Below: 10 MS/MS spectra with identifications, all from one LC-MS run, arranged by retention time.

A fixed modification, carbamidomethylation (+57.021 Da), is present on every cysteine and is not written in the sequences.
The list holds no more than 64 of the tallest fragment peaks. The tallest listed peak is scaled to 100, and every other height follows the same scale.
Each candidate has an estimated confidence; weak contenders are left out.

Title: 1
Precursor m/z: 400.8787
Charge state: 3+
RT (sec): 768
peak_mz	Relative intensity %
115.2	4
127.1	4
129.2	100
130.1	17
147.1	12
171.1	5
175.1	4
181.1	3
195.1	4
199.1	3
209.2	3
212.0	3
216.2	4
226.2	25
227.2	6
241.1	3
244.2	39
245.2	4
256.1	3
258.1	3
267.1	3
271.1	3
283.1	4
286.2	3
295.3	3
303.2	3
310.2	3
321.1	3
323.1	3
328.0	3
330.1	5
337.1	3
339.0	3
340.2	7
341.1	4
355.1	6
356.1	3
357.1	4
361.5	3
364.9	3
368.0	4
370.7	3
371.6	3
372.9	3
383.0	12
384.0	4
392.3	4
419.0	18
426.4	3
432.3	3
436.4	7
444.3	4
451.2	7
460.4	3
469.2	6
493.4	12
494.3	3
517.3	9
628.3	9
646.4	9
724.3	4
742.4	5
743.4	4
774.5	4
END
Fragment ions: y1 +K at 147.1 | y2 +P at 244.2 | y5 +GSE at 517.3 | y6 +E at 646.4 | y7 +K at 774.5 | y10++ +GGP at 493.4 | b2 +SK at 216.2 | b4 +GG at 330.1 | y1-H2O at 129.2 | y2-H2O at 226.2 | y6-H2O at 628.3 | b2-NH3 at 199.1
Sequence: SKGGPKEGSEPK
Posterior probability: 0.99
PTMs: none | Backbone bonds with an ion: 7 of 11

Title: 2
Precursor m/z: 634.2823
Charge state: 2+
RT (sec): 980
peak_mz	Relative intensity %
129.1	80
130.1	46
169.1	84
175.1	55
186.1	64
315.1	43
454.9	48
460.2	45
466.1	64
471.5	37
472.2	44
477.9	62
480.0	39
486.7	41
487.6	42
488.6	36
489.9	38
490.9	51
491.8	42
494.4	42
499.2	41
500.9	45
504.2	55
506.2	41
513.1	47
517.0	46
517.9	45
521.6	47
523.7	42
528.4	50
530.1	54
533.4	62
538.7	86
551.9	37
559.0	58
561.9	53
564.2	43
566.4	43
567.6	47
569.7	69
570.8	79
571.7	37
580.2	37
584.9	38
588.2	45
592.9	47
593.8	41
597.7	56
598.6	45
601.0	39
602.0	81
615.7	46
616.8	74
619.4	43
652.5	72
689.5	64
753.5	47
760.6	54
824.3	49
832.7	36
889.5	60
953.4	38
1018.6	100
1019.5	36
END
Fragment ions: y1 +R at 175.1 | y5 at 652.5 | y6 +T at 753.5 | y7 +A at 824.3 | y8 +E at 953.4 | b2 +GQ at 186.1 | b3 +E at 315.1
Sequence: GQEEATQTTM(ox)R
Posterior probability: 0.99
PTMs: oxidation on M10 | Backbone bonds with an ion: 6 of 10

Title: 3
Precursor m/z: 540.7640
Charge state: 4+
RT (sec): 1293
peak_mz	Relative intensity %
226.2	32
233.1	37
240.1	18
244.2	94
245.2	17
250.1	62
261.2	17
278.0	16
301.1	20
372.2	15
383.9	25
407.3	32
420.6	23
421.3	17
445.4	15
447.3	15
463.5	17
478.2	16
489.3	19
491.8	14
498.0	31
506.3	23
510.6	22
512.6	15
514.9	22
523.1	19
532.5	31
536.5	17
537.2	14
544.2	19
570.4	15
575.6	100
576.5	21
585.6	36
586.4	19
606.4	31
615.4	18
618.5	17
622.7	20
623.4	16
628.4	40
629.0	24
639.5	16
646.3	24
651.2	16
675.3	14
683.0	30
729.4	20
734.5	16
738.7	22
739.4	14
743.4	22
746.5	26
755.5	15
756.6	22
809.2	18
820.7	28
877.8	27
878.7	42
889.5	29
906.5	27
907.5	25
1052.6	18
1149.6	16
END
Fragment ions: y2 +PK at 244.2 | y3 +Y at 407.3 | y4 +H at 544.2 | y5 +A at 615.4 | y6 +N at 729.4 | y7 +C at 889.5 | y8 +Y at 1052.6 | y9 +P at 1149.6 | y9++ at 575.6 | y10++ +K at 639.5 | y12+++ +EK at 512.6 | y15+++ +KGY at 628.4 | y16+++ +Y at 683.0 | b2 +NY at 278.0 | b4 +KG at 463.5 | b6 +YE at 755.5 | b8++ +KK at 506.3 | b11+++ +PYC at 478.2 | b13++ +NA at 809.2 | y2-H2O at 226.2 | b2-NH3 at 261.2 | a2 at 250.1 | y7++ or b4-H2O at 445.4 | b14+++ or y14+++ at 585.6 | b14++ or y14++ at 877.8 | p-H2O++++ at 536.5
Sequence: NYKGYEKKPYCNAHYPK
Posterior probability: 0.99
PTMs: only the fixed ones | Backbone bonds with an ion: 14 of 16

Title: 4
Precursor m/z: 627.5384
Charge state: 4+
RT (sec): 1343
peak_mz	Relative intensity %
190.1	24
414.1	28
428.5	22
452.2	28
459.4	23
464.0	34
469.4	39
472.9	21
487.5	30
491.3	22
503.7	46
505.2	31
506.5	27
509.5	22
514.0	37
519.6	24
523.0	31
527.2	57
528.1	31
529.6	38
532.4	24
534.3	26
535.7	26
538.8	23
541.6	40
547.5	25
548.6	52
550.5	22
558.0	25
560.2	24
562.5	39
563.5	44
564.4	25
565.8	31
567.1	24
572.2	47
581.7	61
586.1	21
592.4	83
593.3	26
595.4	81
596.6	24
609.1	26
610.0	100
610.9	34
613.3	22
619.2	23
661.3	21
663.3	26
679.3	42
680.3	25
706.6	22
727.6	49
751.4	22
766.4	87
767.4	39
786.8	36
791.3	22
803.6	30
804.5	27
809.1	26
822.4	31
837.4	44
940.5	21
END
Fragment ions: y4 at 505.2 | y5 +S at 592.4 | y6 +S at 679.3 | y7 +S at 766.4 | y8 +A at 837.4 | b1 +(ac)-M(ox) at 190.1 | b3 +DF at 452.2 | b15++ at 786.8 | y6-H2O at 661.3 | y18-H2O++ at 809.1 | y5 isotope at 593.3 | y7 isotope at 767.4
Sequence: (ac)-M(ox)DFQHRPGGKTGSGGVASSSESNR
Posterior probability: 0.90
PTMs: acetylation on the N-terminus and oxidation on M1 | Backbone bonds with an ion: 8 of 23

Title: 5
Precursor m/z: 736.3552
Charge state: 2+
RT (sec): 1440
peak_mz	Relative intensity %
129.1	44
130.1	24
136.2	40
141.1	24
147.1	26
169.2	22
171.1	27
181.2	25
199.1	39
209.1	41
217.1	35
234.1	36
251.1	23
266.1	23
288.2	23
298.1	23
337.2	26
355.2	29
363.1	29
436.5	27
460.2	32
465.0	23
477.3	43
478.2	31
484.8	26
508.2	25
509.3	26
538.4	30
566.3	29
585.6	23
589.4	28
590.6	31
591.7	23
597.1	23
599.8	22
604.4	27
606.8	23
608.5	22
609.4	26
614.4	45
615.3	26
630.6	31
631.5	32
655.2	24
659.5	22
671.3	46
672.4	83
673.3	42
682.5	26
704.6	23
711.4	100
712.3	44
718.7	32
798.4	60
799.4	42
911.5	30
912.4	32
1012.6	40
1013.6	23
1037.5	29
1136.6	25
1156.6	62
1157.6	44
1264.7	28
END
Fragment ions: y1 +K at 147.1 | y2 +S at 234.1 | y4 +QD at 477.3 | y5 +H at 614.4 | y6 +P at 711.4 | y7 +S at 798.4 | y8 +L at 911.5 | y9 +T at 1012.6 | y11 +GS at 1156.6 | b2 +ES at 217.1 | b5 +VGS at 460.2 | y1-H2O at 129.1 | b2-H2O at 199.1 | b3-H2O at 298.1 | b4-H2O at 355.2 | a3 at 288.2 | y6 isotope at 712.3 | y9 isotope at 1013.6 | y11 isotope at 1157.6
Sequence: ESVGSTLSPHQDSK
Posterior probability: 0.99
PTMs: none | Backbone bonds with an ion: 10 of 13

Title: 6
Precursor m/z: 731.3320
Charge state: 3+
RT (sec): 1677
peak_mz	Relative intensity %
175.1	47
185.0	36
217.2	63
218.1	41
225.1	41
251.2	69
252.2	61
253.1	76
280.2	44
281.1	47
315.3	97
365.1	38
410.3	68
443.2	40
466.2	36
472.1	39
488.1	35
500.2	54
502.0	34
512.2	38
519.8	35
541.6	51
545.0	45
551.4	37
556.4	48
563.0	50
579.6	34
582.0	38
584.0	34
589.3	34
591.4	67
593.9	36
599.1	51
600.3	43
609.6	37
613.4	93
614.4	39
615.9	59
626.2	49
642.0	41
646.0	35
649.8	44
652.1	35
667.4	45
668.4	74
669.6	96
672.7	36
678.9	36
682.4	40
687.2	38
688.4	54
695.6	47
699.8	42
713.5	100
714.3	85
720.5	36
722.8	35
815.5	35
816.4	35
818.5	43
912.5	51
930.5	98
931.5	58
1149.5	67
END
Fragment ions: y3 +PAK at 315.3 | y6 +PGS at 556.4 | y7 +G at 613.4 | y9 +SD at 815.5 | y10 +D at 930.5 | b5++ at 280.2 | b6 +E at 688.4 | b11 at 1149.5 | y7 isotope at 614.4 | y10 isotope at 931.5
Sequence: KEDVSESSSAELDSDGPGSPAK
Posterior probability: 0.99
PTMs: none | Backbone bonds with an ion: 8 of 21

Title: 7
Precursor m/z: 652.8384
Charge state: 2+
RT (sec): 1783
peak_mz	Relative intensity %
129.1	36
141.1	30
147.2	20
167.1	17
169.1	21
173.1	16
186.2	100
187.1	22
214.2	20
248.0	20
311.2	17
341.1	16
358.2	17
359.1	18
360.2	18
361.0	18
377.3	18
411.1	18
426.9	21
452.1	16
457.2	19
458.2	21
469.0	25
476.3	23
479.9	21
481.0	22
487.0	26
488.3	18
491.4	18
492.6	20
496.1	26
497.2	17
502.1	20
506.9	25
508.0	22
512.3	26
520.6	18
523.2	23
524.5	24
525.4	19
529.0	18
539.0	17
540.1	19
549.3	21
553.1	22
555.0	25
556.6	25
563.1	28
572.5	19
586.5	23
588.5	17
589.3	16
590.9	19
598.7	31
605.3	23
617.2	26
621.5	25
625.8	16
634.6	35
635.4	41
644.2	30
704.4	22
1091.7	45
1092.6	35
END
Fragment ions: y1 +K at 147.2 | y2 +T at 248.0 | y4 +EV at 476.3 | y5 +E at 605.3 | y6 +V at 704.4 | y10 at 1091.7 | b2 +NV at 214.2 | y1-H2O at 129.1 | a2 at 186.2 | p-H2O++ at 644.2 | y10 isotope at 1092.6
Sequence: NVTGTQVEEVTK
Posterior probability: 0.98
PTMs: none | Backbone bonds with an ion: 6 of 11

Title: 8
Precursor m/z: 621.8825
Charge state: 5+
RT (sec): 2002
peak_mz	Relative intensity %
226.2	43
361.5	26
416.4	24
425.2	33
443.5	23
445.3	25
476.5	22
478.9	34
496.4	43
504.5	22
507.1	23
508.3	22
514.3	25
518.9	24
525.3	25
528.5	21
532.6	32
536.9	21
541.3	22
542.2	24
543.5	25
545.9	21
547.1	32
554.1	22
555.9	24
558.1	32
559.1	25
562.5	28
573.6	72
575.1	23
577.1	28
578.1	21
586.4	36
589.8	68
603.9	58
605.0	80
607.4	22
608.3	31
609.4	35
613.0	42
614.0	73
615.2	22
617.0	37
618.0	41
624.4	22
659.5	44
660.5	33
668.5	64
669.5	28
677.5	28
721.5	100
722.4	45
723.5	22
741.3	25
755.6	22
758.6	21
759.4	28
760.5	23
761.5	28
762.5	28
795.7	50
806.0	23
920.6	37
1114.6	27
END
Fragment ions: y3 +IHR at 425.2 | y4 +A at 496.4 | y5 +Q at 624.4 | y6 +P at 721.5 | y6++ at 361.5 | y8 +AQ at 920.6 | y10++ +PQ at 573.6 | y11++ +S at 617.0 | y14++ +PPY at 795.7 | b12++ at 677.5 | b6 or y5-NH3 at 607.4 | y6 isotope at 722.4
Sequence: EDSSGMHHENQTYPPYSPQAQPQAIHR
Posterior probability: 0.90
PTMs: none | Backbone bonds with an ion: 9 of 26

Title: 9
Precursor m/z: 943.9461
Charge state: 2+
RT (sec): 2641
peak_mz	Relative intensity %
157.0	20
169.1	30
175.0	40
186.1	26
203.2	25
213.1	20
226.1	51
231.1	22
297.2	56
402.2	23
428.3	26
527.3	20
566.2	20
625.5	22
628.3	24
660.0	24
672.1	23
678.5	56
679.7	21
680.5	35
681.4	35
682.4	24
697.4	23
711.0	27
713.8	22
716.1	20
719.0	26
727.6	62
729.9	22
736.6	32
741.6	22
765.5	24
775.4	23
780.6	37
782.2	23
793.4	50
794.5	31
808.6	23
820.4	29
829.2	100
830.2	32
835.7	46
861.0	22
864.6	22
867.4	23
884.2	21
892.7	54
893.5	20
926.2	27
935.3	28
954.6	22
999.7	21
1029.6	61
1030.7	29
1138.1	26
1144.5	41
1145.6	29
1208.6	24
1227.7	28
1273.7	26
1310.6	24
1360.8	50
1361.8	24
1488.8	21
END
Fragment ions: y1 +R at 175.0 | y3 +NL at 402.2 | y5 +IY at 678.5 | y6 +D at 793.4 | y7 +V at 892.7 | y8 +H at 1029.6 | y9 +D at 1144.5 | y10 +E at 1273.7 | y11 +S at 1360.8 | y12 +Q at 1488.8 | y13++ +A at 780.6 | y14++ +P at 829.2 | b2 +TE at 231.1 | b5 +PAQ at 527.3 | y6-H2O at 775.4 | y11-H2O++ at 672.1 | b2-H2O at 213.1 | a2 at 203.2 | p-H2O++ at 935.3 | y6 isotope at 794.5 | y7 isotope at 893.5 | y8 isotope at 1030.7 | y9 isotope at 1145.6 | y11 isotope at 1361.8
Sequence: TEPAQSEDHVDIYNLR
Posterior probability: 0.99
PTMs: none | Backbone bonds with an ion: 12 of 15

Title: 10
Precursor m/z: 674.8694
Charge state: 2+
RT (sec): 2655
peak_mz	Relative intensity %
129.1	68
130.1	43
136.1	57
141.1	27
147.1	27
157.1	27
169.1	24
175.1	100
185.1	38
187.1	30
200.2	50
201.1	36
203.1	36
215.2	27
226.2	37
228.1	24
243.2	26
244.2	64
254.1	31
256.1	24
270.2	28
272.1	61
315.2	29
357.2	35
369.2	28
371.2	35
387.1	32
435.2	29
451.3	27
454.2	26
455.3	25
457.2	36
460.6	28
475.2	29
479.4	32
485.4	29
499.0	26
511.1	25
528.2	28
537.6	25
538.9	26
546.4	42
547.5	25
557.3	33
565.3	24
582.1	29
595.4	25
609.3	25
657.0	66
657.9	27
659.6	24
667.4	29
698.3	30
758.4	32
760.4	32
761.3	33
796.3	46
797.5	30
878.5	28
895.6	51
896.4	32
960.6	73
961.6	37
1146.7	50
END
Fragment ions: y1 +K at 147.1 | y2 +P at 244.2 | y3 +A at 315.2 | y6 +GSS at 546.4 | y8 +TI at 760.4 | y10 +SL at 960.6 | y12 +SV at 1146.7 | b2 +TT at 203.1 | y1-H2O at 129.1 | y2-H2O at 226.2 | y6-H2O at 528.2 | b2-H2O at 185.1 | b3-H2O at 272.1 | b4-H2O at 371.2 | a2 at 175.1 | y10 isotope at 961.6
Sequence: TTSVSLTIGSSAPK
Posterior probability: 0.99
PTMs: none | Backbone bonds with an ion: 7 of 13

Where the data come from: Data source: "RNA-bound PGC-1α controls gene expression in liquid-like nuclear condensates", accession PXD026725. Organism(s): Mus musculus. The study asks how the C-terminal domain of the transcriptional coactivator PGC-1α binds RNA and assembles protein complexes in muscle cells. Recombinant His-tagged PGC-1α CTD was used to pull down interacting proteins from C2C12 myotube nuclear extracts, with or without RNase treatment, against no-bait controls; TMT proteomics was also performed. Protease: trypsin. Fragments were measured at unit resolution, so match them within 0.5 m/z.